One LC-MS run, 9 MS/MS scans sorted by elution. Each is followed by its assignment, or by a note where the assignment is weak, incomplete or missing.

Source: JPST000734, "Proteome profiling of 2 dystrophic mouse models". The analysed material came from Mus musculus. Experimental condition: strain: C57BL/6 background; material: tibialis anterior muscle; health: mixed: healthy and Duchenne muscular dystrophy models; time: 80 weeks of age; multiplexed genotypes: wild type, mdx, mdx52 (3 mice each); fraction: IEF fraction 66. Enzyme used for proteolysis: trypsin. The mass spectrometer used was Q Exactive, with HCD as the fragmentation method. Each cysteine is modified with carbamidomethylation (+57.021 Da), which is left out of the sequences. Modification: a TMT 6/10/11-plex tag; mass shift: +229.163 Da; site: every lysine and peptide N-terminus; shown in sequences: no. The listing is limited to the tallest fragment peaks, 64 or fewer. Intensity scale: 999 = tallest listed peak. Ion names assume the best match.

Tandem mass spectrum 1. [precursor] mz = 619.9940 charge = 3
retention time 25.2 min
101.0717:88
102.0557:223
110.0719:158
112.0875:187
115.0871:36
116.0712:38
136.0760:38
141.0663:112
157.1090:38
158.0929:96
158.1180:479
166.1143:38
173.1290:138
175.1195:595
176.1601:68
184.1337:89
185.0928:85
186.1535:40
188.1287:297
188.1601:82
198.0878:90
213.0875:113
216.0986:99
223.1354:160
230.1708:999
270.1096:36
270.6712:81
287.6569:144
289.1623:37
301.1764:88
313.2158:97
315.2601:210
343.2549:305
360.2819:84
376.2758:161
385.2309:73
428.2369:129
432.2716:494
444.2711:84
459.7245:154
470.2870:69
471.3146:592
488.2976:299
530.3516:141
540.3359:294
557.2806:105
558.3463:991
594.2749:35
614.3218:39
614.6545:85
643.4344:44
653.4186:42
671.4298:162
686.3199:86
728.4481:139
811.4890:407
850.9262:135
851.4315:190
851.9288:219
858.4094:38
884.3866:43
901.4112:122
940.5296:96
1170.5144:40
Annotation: {"y1+": 175.1195, "y2++": 166.1143, "y3++": 223.1354, "y4++": 287.6569, "y7++": 459.7245, "y10++": 594.2749, "b1+": 343.2549, "b2+": 471.3146, "b3+": 558.3463, "b4+": 671.4298, "b5+": 728.4481, "b7+": 940.5296, "y1-H2O+": 157.1090, "y1-NH3+": 158.0929, "y3-NH3+": 428.2369, "y4-NH3+": 557.2806, "y5-NH3+": 686.3199, "y7-NH3+": 901.4112, "y10-NH3+": 1170.5144, "b3-H2O+": 540.3359, "b4-H2O+": 653.4186, "b6-H2O+": 811.4890, "a1+": 315.2601, "a3+": 530.3516, "a4+": 643.4344, "parent-NH3+++": 614.3218, "int. TE(-18.01)-CO": 185.0928, "int. QS-H2O": 198.0878, "int. TE(-18.01)": 213.0875, "int. QS": 216.0986, "int. GTE(-18.01)": 270.1096, "imm Q": 101.0717, "imm E": 102.0557, "imm R-NH3": 112.0875, "intact tag": 230.1708, "parent-NH3+++ iso1": 614.6545}
Matches:
- LQSIGTE(-18.01)NTEENRR - low
- LQSIGT(-18.01)ENTEENRR - low
Same sequence; the site is what is uncertain.

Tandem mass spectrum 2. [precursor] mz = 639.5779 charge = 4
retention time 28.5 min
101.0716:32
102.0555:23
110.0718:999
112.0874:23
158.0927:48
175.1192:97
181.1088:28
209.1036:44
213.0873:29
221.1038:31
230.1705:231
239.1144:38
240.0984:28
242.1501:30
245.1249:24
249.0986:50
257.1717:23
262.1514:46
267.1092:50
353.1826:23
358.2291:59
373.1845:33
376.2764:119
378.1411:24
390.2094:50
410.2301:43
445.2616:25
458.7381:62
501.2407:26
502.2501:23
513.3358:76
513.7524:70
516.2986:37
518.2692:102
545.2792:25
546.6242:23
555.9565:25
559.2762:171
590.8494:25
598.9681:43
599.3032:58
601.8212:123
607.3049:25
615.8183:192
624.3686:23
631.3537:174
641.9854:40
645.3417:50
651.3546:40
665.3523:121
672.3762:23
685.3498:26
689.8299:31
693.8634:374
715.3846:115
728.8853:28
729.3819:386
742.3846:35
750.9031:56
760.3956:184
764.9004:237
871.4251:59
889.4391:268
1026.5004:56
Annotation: {"y1+": 175.1192, "y2+": 262.1514, "y3+": 390.2094, "y4+": 518.2692, "y5+": 631.3537, "y6+": 760.3956, "y7+": 889.4391, "y8+": 1026.5004, "y8++": 513.7524, "b1+": 358.2291, "b2+": 445.2616, "b3+": 516.2986, "b4+": 645.3417, "b6++": 458.7381, "b7++": 502.2501, "b8++": 559.2762, "b9++": 615.8183, "b10++": 665.3523, "b11++": 693.8634, "b12++": 729.3819, "b13++": 764.9004, "b14+++": 555.9565, "b15+++": 598.9681, "b16+++": 641.9854, "y1-NH3+": 158.0927, "y2-NH3+": 245.1249, "y3-NH3+": 373.1845, "y4-NH3+": 501.2407, "y6-H2O+": 742.3846, "y7-H2O+": 871.4251, "b9-NH3++": 607.3049, "b11-NH3++": 685.3498, "int. AH-CO": 181.1088, "int. AH": 209.1036, "int. HE-CO": 239.1144, "int. LQ": 242.1501, "int. HE-H2O": 249.0986, "int. HE": 267.1092, "imm Q": 101.0716, "imm E": 102.0555, "imm H": 110.0718, "imm R-NH3": 112.0874, "intact tag": 230.1705, "b15+++ iso1": 599.3032}
Matches:
- QSAERN(+0.98)SNLVGAAHEELQQSR at M+1 - fairly high
- QSAERNSN(+0.98)LVGAAHEELQQSR at M+1 - very low
Cleavages seen: 19 of 20

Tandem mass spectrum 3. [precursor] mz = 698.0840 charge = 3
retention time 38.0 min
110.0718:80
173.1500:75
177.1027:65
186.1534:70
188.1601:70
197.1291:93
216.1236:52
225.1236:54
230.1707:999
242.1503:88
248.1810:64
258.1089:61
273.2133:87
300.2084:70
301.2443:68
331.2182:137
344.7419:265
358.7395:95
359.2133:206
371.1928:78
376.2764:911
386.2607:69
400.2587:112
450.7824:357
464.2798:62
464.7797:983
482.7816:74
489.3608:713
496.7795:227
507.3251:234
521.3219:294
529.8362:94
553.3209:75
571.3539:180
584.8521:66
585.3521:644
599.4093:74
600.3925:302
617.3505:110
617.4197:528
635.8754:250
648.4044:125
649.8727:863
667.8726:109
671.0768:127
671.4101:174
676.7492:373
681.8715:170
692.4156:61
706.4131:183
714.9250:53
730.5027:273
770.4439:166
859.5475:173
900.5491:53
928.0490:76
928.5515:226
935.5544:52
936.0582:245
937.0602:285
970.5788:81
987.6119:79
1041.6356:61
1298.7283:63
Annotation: {"y1+": 376.2764, "y2+": 489.3608, "y3+": 617.4197, "y4+": 730.5027, "y5+": 859.5475, "y6+": 987.6119, "b1+": 359.2133, "b2++": 358.7395, "b4++": 496.7795, "b5++": 553.3209, "b6++": 617.3505, "b7++": 681.8715, "y3-H2O+": 599.4093, "y3-NH3+": 600.3925, "y6-NH3+": 970.5788, "b4-CH4SO+": 928.5515, "b5-CH4SO+": 1041.6356, "a1+": 331.2182, "parent-CH4SO+++": 676.7492, "int. ELQ": 371.1928, "intact tag": 230.1707}
Matches:
- EKM(+15.99)ELQEIQLK - low
- EKM(+15.99)EIQEIQLK - low
Mass alone cannot separate the I and L versions.

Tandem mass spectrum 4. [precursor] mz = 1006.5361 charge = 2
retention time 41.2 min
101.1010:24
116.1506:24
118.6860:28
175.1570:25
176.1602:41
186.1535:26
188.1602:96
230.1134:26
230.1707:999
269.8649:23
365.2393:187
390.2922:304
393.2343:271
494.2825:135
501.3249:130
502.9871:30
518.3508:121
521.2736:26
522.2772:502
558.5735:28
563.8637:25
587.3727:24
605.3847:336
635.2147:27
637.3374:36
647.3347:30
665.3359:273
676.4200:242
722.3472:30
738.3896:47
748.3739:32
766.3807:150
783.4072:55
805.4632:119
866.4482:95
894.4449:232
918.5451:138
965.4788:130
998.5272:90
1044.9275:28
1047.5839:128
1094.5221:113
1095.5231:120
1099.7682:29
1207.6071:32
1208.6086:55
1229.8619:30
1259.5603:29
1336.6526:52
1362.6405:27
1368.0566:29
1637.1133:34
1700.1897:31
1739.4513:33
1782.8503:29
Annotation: -
Matches: none found

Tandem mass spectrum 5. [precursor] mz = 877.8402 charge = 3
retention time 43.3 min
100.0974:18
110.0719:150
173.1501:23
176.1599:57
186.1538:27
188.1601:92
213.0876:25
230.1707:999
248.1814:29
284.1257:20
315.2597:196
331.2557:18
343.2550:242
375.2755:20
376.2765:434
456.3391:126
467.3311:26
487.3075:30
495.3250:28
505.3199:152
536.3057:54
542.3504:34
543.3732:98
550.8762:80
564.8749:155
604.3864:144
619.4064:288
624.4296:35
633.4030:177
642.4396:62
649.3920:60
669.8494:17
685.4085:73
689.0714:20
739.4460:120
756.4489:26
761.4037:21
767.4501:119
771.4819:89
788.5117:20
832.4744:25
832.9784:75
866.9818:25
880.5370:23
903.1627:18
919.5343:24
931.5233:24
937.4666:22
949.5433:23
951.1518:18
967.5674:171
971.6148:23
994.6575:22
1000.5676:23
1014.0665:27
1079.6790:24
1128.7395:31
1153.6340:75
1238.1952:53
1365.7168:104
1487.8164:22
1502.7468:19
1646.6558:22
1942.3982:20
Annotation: {"y1+": 376.2765, "y2+": 505.3199, "y3+": 604.3864, "y4+": 767.4501, "y5+": 880.5370, "y6+": 967.5674, "y8+": 1153.6340, "y10+": 1365.7168, "b1+": 343.2550, "b2+": 456.3391, "b3+": 543.3732, "b4+": 642.4396, "b5+": 771.4819, "b6+": 1128.7395, "b6++": 564.8749, "b7++": 633.4030, "b9++": 739.4460, "b11++": 832.4744, "b14++": 1014.0665, "y2-H2O+": 487.3075, "b4-H2O+": 624.4296, "b12-H2O++": 866.9818, "a1+": 315.2597, "int. PD": 213.0876, "int. PDA": 284.1257, "int. KH-CO": 467.3311, "int. KH": 495.3250, "imm H": 110.0719, "intact tag": 230.1707, "b11++ iso1": 832.9784}
Matches:
- ILSVEKHPDADSLYVEK at M+1 - high
Cleavages seen: 14 of 16
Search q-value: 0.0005

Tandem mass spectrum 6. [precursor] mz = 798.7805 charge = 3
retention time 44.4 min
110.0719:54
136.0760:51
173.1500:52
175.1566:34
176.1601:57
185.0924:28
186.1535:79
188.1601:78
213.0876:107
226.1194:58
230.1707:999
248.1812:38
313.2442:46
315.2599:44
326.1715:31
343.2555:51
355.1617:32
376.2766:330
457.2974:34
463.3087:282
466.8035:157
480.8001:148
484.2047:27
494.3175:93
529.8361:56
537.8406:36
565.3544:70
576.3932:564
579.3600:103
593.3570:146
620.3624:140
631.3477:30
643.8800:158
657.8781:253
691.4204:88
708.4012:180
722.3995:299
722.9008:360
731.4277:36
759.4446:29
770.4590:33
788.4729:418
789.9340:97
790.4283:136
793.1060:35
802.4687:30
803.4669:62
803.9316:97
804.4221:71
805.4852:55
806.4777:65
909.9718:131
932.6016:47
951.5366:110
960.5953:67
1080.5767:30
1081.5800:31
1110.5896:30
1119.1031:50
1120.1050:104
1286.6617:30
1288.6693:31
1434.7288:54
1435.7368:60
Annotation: {"y1+": 376.2766, "y2+": 463.3087, "y3+": 576.3932, "y4+": 691.4204, "y5+": 788.4729, "y6+": 951.5366, "y7+": 1080.5767, "y10+": 1434.7288, "b1+": 343.2555, "b4+": 960.5953, "b4++": 480.8001, "b6++": 593.3570, "b7++": 657.8781, "b8++": 722.3995, "b9++": 803.9316, "b11++": 909.9718, "y5-H2O+": 770.4590, "a1+": 315.2599, "a4+": 932.6016, "parent-NH3+++": 793.1060, "int. PD-CO": 185.0924, "int. PD": 213.0876, "int. PQ": 226.1194, "int. PDL": 326.1715, "int. PQE": 355.1617, "int. PQEE": 484.2047, "imm Y": 136.0760, "intact tag": 230.1707, "b8++ iso1": 722.9008, "y7+ iso1": 1081.5800, "y10+ iso1": 1435.7368}
Matches:
- LN(-17.03)YKPQEEYPDLSK - low
- LNYKPQ(-17.03)EEYPDLSK - very low
Same sequence; the site is what is uncertain.

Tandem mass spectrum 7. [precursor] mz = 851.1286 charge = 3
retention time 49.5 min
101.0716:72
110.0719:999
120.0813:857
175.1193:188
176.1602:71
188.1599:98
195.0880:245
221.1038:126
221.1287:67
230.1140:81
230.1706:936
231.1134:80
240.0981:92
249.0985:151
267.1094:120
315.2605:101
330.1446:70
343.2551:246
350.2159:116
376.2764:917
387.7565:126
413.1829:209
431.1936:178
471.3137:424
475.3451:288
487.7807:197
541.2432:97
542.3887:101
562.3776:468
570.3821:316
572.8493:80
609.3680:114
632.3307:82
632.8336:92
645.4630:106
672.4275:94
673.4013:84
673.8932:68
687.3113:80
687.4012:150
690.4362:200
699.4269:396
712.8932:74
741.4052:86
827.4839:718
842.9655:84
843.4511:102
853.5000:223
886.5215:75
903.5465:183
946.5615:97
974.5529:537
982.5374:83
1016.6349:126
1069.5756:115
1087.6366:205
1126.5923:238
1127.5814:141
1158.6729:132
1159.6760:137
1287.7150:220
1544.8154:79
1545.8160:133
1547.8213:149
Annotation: {"y1+": 376.2764, "y2+": 475.3451, "y3+": 562.3776, "y4+": 690.4362, "y5+": 853.5000, "y6+": 982.5374, "y7+": 1069.5756, "y8+": 1126.5923, "y9++": 632.3307, "b1+": 343.2551, "b2+": 471.3137, "b3+": 570.3821, "b4+": 699.4269, "b5+": 827.4839, "b6+": 974.5529, "b7+": 1087.6366, "b8+": 1158.6729, "b9+": 1287.7150, "b10++": 712.8932, "b11++": 741.4052, "y4-H2O+": 672.4275, "a1+": 315.2605, "a3+": 542.3887, "a6+": 946.5615, "int. HG": 195.0880, "int. EH-H2O": 249.0985, "int. EH": 267.1094, "imm Q": 101.0716, "imm H": 110.0719, "imm F": 120.0813, "intact tag": 230.1706, "y9++ iso1": 632.8336, "b8+ iso1": 1159.6760}
Matches:
- LQVEQFLAEHGSEYQSVK at M+1 - high
Cleavages seen: 17 of 17
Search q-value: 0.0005

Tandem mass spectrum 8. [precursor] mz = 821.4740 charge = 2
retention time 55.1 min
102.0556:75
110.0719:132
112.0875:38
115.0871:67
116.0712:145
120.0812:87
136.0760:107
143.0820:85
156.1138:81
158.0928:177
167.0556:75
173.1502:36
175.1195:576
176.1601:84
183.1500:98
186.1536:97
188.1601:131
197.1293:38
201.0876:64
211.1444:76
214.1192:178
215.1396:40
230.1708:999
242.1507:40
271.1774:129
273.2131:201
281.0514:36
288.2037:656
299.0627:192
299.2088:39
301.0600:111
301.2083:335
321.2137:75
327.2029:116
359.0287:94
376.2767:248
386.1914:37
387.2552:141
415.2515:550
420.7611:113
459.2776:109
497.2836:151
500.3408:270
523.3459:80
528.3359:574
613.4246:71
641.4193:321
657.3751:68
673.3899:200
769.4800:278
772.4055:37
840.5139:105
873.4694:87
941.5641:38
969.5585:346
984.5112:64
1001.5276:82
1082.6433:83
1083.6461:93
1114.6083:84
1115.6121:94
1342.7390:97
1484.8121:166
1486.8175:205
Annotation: {"y1+": 175.1195, "y2+": 288.2037, "y5+": 673.3899, "y7+": 873.4694, "y8+": 1001.5276, "y9+": 1114.6083, "b1+": 301.2083, "b2+": 415.2515, "b3+": 528.3359, "b4+": 641.4193, "b5+": 769.4800, "b6+": 840.5139, "b7+": 969.5585, "b8+": 1082.6433, "y1-NH3+": 158.0928, "y2-NH3+": 271.1774, "y8-NH3+": 984.5112, "a1+": 273.2131, "a2+": 387.2552, "a3+": 500.3408, "a4+": 613.4246, "a7+": 941.5641, "int. AE": 201.0876, "int. LQ": 242.1507, "int. EIE(+14.02)": 386.1914, "imm E": 102.0556, "imm R-NH3": 112.0875, "intact tag": 230.1708, "b8+ iso1": 1083.6461, "y9+ iso1": 1115.6121}
Matches:
- ANLLQAEIE(+14.02)ELR - low
- ANLLQAEIEE(+14.02)LR - low
Same sequence; the site is what is uncertain.

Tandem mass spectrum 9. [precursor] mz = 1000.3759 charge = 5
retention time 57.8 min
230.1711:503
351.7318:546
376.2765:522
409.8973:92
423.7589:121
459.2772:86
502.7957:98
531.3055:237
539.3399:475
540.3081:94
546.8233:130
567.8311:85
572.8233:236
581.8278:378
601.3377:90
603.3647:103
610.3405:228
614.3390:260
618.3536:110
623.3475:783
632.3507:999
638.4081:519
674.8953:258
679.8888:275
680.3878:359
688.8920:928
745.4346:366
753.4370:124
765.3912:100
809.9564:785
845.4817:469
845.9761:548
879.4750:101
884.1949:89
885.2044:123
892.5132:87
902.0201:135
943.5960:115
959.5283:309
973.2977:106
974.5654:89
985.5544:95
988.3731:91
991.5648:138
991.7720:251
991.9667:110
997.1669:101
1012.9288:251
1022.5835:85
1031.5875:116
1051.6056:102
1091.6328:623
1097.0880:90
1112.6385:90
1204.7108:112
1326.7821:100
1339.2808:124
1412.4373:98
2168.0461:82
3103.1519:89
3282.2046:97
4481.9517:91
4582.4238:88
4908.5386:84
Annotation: {"y1+": 376.2765, "y2+": 539.3399, "y3+": 638.4081, "y4+": 753.4370, "y7+": 1091.6328, "y8+": 1204.7108, "b2++": 351.7318, "b4++": 423.7589, "b5++": 459.2772, "b6++": 502.7957, "b7++": 531.3055, "b8++": 581.8278, "b9++": 632.3507, "b10++": 688.8920, "b11++": 745.4346, "b12++": 809.9564, "b13++": 845.4817, "b14++": 902.0201, "b15++": 959.5283, "b8-H2O++": 572.8233, "b9-H2O++": 623.3475, "b10-H2O++": 679.8888, "b10-NH3++": 680.3878, "intact tag": 230.1711, "b13++ iso1": 845.9761}
Matches:
- KDGSASGTTLLEALDCILPPTRPTDKPLRLPLQDVYK at M+2 - high
Cleavages seen: 19 of 36
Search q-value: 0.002